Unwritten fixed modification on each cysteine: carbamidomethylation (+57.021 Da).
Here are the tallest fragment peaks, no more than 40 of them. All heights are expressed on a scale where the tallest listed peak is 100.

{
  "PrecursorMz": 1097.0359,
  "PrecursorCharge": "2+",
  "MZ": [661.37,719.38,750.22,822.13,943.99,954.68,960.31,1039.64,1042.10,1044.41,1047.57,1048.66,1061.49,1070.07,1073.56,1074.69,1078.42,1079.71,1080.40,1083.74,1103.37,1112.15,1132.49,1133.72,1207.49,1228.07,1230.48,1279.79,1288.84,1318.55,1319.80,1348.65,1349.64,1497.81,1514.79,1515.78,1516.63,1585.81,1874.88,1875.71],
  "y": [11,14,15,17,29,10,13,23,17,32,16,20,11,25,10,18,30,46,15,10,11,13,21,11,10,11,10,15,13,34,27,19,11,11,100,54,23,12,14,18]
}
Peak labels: y7 = 719.38, y11 = 1132.49, y12 = 1318.55, y14 = 1514.79, y15 = 1585.81, y16++ = 822.13, b10 = 1061.49, b18 = 1874.88, y14-NH3 = 1497.81, b7-H2O = 661.37, b10-NH3 = 1044.41, y14 M+1 = 1515.78, b18 M+1 = 1875.71
Sequences that fit:
1) FTTNSGAPVWNNNASLTVGSR 0.90
Modifications: none | Chemical formula: C94H145N29O32 | Matched intensity: 43% | Cleavages seen: 7 of 20 | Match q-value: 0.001 | Residues whose order the peaks leave open: F1-S5, P8-V9, N11-A14, S15-V18, G19-R21

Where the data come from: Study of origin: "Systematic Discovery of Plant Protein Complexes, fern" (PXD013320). The biological source of the sample is Ceratopteris richardii. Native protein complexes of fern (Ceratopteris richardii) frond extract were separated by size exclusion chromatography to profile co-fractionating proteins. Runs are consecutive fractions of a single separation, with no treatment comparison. Peptides were produced with trypsin as the protease. Data acquired on Orbitrap Fusion. Expect fragment mass errors of up to 0.5 m/z.